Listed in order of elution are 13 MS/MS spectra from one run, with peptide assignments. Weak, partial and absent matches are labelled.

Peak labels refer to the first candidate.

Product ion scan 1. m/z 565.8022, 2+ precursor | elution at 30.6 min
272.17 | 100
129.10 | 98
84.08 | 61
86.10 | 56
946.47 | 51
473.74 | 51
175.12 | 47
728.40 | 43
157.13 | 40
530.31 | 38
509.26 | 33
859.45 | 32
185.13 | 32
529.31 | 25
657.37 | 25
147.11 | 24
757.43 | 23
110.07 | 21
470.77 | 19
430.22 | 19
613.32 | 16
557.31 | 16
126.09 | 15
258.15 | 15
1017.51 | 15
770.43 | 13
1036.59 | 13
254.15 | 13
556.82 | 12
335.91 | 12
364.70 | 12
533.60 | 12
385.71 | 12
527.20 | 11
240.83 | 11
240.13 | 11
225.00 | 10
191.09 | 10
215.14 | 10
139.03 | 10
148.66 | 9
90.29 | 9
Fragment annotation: y1+ +R at 175.12, y2+ +P at 272.17, y4+ +KE at 529.31, y5+ +Q at 657.37, y6+ +A at 728.40, y6++ at 364.70, y8+ +SM at 946.47, y8++ at 473.74, y9+ +A at 1017.51, y9++ at 509.26, b2+ +LA at 185.13, b8+ at 859.45, b8++ at 430.22, b3-H2O+ at 254.15, a2+ at 157.13, int(KE-H2O) at 240.13, int(KE) at 258.15, imm K-NH3 at 84.08, imm L/I at 86.10
Peptide candidates:
1) LASMAQKEPR, 0.99
Matched intensity: 62%
Protein match: Threonine--tRNA ligase, mitochondrial (TARS2, Q9BW92)
Species: Homo sapiens

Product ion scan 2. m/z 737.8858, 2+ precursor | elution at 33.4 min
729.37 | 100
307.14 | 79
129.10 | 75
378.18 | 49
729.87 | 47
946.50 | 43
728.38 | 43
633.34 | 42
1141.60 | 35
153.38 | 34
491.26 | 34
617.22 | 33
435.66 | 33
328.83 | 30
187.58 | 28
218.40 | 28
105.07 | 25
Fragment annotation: y2+ +C[+57.0215]K at 307.14, y3+ +A at 378.18, y4+ +L at 491.26, y6+ +AA at 633.34, y9+ +NKA at 946.50, y1-H2O+ at 129.10, precursor-NH3++ at 729.37
Peptide candidates:
1) KAEAENKAAALAC[+57.0215]K, 0.90
Matched intensity: 56%

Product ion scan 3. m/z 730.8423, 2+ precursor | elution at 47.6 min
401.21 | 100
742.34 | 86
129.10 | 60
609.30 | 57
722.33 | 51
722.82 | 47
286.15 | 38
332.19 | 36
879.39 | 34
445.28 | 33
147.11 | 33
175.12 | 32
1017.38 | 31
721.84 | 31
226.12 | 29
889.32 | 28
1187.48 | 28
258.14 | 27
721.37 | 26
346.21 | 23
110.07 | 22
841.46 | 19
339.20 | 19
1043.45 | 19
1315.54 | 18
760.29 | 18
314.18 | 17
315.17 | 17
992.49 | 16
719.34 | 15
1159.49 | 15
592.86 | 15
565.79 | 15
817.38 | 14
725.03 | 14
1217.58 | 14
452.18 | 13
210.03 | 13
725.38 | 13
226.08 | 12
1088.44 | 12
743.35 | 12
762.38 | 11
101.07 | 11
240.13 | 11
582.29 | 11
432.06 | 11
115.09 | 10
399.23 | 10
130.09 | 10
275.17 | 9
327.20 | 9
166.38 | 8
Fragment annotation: y1+ +R at 175.12, y3+ +PE at 401.21, y6+ +PED at 742.34, y7+ +H at 879.39, y8+ +L at 992.49, y10+ +PQ at 1217.58, y10++ at 609.30, b5+ at 582.29, b6+ +H at 719.34, y2-H2O+ at 286.15, b2-H2O+ at 226.08, b4-NH3+ at 452.18, b9-NH3+ at 1043.45, a1+ at 101.07, precursor-H2O++ at 721.84, precursor-NH3++ at 722.33, int(PQ) at 226.12, int(PQL) at 339.20, imm H at 110.07
Peptide candidates:
1) QDPQLHPEDPER, 0.99
Matched intensity: 48%
Protein match: Large ribosomal subunit protein bL28m (MRPL28, Q13084)
Species: Homo sapiens

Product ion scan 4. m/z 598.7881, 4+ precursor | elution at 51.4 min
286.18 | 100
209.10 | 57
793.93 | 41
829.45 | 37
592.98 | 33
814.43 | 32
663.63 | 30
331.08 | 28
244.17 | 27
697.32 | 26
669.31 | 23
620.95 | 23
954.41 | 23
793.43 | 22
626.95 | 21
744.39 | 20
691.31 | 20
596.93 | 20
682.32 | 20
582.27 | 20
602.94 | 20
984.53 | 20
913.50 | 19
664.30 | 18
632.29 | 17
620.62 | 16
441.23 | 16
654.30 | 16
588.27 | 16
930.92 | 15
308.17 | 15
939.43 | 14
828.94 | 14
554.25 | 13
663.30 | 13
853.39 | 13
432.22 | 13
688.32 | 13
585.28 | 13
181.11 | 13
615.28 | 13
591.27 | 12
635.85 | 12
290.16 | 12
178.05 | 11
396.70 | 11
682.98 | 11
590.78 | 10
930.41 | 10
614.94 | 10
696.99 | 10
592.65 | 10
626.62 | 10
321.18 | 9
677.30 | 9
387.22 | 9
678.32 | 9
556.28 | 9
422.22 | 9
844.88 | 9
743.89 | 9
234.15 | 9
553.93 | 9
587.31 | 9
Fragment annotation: y3+ +PGI at 286.18, y4+ +T at 387.22, b5++ at 321.18, b15++ at 853.39, b16+++ +T at 602.94, b17++ +A at 939.43, b17+++ at 626.62, b18+++ +Q at 669.31, b15-NH3++ at 844.88, b17-H2O++ at 930.41, b17-NH3++ at 930.92, b17+++ isotope at 626.95
Peptide candidates:
1) QDLRQSQEASNHSSHTAQTPGI, 0.90
Matched intensity: 22%
Protein match: Large ribosomal subunit protein bL17m (MRPL17, Q9NRX2)
Species: Homo sapiens
Probably mixed in: HAVSEGTKAVTKYTSSK [z=3] - b2+ at 209.10, y2+ at 234.15, b3+ at 308.17, y4+ at 422.22, b7+ at 682.32, y7+ at 814.43, y8+ at 913.50

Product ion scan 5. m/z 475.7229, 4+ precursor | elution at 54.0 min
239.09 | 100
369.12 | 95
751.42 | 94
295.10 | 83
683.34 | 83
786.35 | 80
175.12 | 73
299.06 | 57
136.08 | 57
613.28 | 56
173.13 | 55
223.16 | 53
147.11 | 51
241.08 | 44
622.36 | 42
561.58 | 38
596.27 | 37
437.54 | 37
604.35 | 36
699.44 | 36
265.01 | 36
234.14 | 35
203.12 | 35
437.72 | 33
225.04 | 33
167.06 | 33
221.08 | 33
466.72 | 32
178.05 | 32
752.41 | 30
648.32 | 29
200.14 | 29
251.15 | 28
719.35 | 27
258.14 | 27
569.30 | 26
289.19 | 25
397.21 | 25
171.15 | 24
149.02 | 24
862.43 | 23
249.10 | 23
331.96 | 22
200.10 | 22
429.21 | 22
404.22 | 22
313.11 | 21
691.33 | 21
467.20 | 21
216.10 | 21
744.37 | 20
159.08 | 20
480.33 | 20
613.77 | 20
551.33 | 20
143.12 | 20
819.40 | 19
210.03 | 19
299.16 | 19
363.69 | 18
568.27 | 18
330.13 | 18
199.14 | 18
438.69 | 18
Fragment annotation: y1+ +R at 175.12, y5++ at 299.16, y6+ +F at 744.37, y13++ at 786.35, y15+++ +SQ at 596.27, y6-H2O++ at 363.69, a2+ at 173.13
Peptide candidates:
1) LSQAC[+57.0215]MRGHDFHEGVR, 0.90
Matched intensity: 13%
Protein match: 3-hydroxyisobutyryl-CoA hydrolase, mitochondrial (HIBCH, Q6NVY1)
Species: Homo sapiens

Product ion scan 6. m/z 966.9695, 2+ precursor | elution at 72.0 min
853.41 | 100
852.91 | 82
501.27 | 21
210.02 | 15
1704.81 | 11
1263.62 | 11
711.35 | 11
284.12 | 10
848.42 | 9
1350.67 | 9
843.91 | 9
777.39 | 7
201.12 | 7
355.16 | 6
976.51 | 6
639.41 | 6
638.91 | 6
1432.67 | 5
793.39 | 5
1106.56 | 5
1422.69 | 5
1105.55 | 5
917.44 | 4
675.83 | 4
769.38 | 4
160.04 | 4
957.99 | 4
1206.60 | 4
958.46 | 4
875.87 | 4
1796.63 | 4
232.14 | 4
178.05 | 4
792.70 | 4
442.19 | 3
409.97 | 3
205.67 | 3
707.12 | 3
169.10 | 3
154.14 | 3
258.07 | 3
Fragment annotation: y2+ +GR at 232.14, y5+ +PAT at 501.27, y7+ +FE at 777.39, y8+ +A at 848.42, y9+ +K at 976.51, y10+ +E at 1105.55, y11+ +T at 1206.60, y12+ +G at 1263.62, y13+ +S at 1350.67, y13++ at 675.83, y14++ +A at 711.35, y17+ +PAD at 1704.81, y17++ at 852.91, y18++ +E at 917.44, b14+ at 1432.67, y17-H2O++ at 843.91, a2+ at 201.12, precursor-NH3++ at 958.46, int(PA) at 169.10, int(PAD) at 284.12, int(PADA) at 355.16, int(PADAS) at 442.19, y17++ isotope at 853.41, y10+ isotope at 1106.56
Peptide candidates:
1) VEPADASGTEKAFEPATGR, 0.99
Matched intensity: 81%
Protein match: 4-trimethylaminobutyraldehyde dehydrogenase (ALDH9A1, P49189)
Species: Homo sapiens

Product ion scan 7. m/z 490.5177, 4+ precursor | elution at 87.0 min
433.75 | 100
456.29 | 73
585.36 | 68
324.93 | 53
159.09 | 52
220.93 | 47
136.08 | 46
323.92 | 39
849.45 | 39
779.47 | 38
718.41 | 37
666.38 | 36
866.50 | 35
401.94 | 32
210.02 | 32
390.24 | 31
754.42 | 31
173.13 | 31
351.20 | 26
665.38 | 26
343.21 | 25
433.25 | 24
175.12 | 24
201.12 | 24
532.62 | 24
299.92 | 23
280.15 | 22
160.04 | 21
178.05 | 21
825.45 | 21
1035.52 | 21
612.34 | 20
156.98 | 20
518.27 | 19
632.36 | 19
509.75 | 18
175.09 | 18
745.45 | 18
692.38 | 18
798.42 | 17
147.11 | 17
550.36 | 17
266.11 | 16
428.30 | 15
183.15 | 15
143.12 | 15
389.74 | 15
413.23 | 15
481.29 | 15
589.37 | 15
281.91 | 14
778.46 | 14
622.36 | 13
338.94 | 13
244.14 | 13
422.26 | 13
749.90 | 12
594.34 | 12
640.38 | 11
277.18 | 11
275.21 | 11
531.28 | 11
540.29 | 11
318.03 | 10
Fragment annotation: y1+ +K at 147.11, y5+ at 589.37, y6+ +E at 718.41, y7+ +M at 849.45, y8+ +W at 1035.52, y8++ at 518.27, b2+ +SR at 244.14, b3+ +V at 343.21, b4+ +L at 456.29, b5++ +P at 277.18, b6+ +S at 640.38, b7+ +N at 754.42, b8+ +A at 825.45, b8++ at 413.23, y8-NH3++ at 509.75, b6-H2O+ at 622.36, imm W at 159.09
Peptide candidates:
1) SRVLPSNAVWMENSKLK, 0.99
Matched intensity: 27%
Protein match: Acyl-coenzyme A thioesterase 9, mitochondrial (ACOT9, Q9Y305)
Species: Homo sapiens

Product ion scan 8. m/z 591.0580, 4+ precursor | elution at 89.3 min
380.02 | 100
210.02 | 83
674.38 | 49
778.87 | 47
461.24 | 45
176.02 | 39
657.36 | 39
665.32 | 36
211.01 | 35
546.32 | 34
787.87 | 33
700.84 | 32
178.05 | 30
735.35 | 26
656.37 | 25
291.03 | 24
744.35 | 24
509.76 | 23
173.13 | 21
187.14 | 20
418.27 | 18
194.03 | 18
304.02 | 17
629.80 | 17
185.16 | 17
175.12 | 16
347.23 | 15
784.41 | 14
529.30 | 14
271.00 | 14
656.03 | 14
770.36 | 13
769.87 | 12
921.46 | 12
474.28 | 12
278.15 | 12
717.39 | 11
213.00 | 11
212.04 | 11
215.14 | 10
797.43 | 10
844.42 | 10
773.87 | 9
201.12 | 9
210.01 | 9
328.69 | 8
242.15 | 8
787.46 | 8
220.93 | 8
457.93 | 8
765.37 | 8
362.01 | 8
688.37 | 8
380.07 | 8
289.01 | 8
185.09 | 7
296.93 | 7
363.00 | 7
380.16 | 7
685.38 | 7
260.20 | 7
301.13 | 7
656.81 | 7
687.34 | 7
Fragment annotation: y2+ +LK at 260.20, y3+ +S at 347.23, y4+ +A at 418.27, y5+ +Q at 546.32, y6+ +Q at 674.38, y7+ +L at 787.46, b11++ at 629.80, b12++ +A at 665.32, b13++ +A at 700.84, b14++ +S at 744.35, b15++ +S at 787.87, b16++ +L at 844.42, y4-NH3++ at 201.12, y5-NH3+ at 529.30, y6-H2O+ at 656.37, y6-NH3+ at 657.36, y6-H2O++ at 328.69, y13-H2O++ at 685.38, b6-NH3++ at 301.13, b12-NH3++ at 656.81, b14-H2O++ at 735.35, b15-H2O++ at 778.87
Peptide candidates:
1) KDSETGENIRQAASSLQQASLK, 0.90
Matched intensity: 39%

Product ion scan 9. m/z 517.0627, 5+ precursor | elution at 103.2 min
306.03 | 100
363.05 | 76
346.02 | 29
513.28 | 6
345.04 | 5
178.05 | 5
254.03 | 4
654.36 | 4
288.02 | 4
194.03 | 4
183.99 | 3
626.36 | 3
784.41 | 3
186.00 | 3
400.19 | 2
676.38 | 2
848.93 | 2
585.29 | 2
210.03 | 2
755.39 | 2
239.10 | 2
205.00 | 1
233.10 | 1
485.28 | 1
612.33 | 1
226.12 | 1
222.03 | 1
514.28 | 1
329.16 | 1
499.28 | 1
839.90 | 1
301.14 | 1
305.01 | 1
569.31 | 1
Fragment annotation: y3++ +FER at 226.12, b8++ at 499.28, b14++ at 784.41
Peptide candidates:
1) KDSRPREKLLGDGDLMMTSFER, 0.60

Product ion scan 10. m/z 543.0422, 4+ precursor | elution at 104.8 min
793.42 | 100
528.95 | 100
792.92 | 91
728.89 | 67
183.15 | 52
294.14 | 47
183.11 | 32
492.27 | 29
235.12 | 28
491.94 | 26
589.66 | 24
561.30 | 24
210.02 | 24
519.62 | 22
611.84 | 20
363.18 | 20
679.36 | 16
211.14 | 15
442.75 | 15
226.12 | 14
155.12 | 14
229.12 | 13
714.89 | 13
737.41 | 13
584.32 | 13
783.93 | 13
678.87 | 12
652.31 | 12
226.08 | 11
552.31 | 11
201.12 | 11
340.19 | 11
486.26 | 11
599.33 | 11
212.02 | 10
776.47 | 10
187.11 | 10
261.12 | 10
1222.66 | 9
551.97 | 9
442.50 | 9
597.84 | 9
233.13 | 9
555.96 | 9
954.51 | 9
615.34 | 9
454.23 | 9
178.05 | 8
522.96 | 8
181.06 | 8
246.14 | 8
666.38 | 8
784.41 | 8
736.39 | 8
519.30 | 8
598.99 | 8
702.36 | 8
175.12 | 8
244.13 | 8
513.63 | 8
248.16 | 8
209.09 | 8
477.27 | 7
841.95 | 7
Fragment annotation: y2+ +NL at 246.14, b2+ +LD at 229.12, b6+ at 776.47, b9+ +PYW at 1222.66, b9++ at 611.84, b11++ +PH at 728.89, b11+++ at 486.26, b12++ +Q at 792.92, b12+++ at 528.95, b13+++ +P at 561.30, b14+++ +I at 598.99, b3-NH3+ at 340.19, b12-NH3++ at 784.41, a2+ at 201.12, int(PHQ) at 363.18, int(PIEN) at 454.23, int(PHQPIE) at 702.36, b14+++ isotope at 599.33, b12++ isotope at 793.42
Peptide candidates:
1) LDKKKYPYWPHQPIENL, 0.99
Matched intensity: 45%

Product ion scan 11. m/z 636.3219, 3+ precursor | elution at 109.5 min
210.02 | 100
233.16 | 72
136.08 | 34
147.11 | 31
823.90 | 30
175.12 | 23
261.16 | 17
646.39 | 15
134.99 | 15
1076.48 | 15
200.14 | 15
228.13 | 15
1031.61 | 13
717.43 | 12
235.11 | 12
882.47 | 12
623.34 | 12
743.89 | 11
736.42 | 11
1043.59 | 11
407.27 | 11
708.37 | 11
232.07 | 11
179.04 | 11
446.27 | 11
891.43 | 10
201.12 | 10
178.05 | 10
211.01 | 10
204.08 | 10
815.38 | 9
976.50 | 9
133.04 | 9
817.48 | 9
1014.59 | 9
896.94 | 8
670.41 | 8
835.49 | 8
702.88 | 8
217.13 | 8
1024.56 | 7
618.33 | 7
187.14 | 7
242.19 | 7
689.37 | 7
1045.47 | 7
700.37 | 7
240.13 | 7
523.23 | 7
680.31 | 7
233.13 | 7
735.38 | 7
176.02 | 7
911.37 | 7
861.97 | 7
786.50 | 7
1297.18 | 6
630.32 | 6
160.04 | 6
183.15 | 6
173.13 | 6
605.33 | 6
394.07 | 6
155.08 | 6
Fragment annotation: y1+ +K at 147.11, y3+ +FI at 407.27, y5+ +TD at 623.34, y6+ +L at 736.42, y7+ +V at 835.49, y12++ at 708.37, y13++ +A at 743.89, y14++ +C[+57.0215] at 823.90, b2+ +FI at 261.16, y2-H2O+ at 242.19, y5-H2O+ at 605.33, y7-H2O+ at 817.48, y13-NH3++ at 735.38, b14-H2O++ at 815.38, a2+ at 233.16, precursor-H2O+++ at 630.32, imm C(cam) at 133.04
Peptide candidates:
1) FIC[+57.0215]ASNQNHVLTDFIK, 0.99
Matched intensity: 32%

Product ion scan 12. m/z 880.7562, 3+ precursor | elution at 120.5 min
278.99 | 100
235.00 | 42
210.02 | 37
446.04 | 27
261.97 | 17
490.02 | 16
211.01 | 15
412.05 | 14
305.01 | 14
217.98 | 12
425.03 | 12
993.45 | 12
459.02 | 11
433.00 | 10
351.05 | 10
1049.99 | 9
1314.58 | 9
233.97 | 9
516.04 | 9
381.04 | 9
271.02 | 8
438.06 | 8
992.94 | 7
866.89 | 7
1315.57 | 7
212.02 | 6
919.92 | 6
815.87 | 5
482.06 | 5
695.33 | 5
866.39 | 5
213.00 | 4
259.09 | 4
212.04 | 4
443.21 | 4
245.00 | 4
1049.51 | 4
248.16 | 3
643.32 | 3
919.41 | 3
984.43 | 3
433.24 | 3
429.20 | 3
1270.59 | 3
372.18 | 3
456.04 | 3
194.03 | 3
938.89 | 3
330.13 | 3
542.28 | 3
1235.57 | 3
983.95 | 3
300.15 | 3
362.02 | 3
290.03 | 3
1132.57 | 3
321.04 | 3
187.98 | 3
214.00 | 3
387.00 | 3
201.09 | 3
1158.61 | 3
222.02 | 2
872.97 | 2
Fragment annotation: y2+ +TK at 248.16, y4+ +NA at 433.24, y6+ +FD at 695.33, y9+ +SSD at 984.43, y13+ at 1314.58, y18++ at 919.41, y19++ +F at 992.94, y24++ at 1270.59, b3+ +VAE at 300.15, b4+ +E at 429.20, b5+ +L at 542.28, y19++ isotope at 993.45
Peptide candidates:
1) VAEELIFGTDHITTGASSDFDNATK isolated at M+1, 0.90
Matched intensity: 10%

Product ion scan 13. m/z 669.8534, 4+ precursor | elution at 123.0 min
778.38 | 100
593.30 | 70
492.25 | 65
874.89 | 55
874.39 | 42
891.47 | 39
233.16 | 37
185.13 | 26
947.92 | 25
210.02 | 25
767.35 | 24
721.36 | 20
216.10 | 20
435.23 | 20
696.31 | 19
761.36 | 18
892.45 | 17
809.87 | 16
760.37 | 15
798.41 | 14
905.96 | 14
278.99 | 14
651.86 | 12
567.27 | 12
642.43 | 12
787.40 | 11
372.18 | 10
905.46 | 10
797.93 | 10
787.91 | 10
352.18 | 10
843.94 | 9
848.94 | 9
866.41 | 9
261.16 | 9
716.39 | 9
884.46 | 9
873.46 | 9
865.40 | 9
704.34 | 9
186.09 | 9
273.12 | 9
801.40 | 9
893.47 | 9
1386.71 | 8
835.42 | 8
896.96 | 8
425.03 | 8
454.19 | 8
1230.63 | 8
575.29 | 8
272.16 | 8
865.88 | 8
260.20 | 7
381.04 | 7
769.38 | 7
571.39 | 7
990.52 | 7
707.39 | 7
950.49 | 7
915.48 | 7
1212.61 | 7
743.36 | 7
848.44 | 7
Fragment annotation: y3+ +PYR at 435.23, y4+ +G at 492.25, y5+ +T at 593.30, y6+ +Q at 721.36, y7+ +G at 778.38, y8+ +L at 891.47, b2+ +AL at 185.13, b3+ +S at 272.16, b17++ at 893.47, y5-H2O+ at 575.29, y6-NH3+ at 704.34, y6-H2O++ at 352.18, y7-H2O+ at 760.37, y7-NH3+ at 761.36, y8-H2O+ at 873.46, b16-NH3++ at 835.42, b17-H2O++ at 884.46, int(QG) at 186.09, int(SQ) at 216.10, int(SQG) at 273.12
Peptide candidates:
1) ALSQGVESVKKEIDDSVLGQTGPYR, 0.90
Matched intensity: 45%
Protein match: Mitochondrial import inner membrane translocase subunit TIM44 (TIMM44, O43615)
Species: Homo sapiens
Probably mixed in: HAMNLEAVNTYEGTHDIHALILGR [z=4] - b4+ at 454.19, b5+ at 567.27, y5+ at 571.39, y6+ at 642.43, b6+ at 696.31, b7+ at 767.35

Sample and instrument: The study's record names Homo sapiens and Mus musculus. Enzyme used for proteolysis: trypsin. The instrument used was Q Exactive.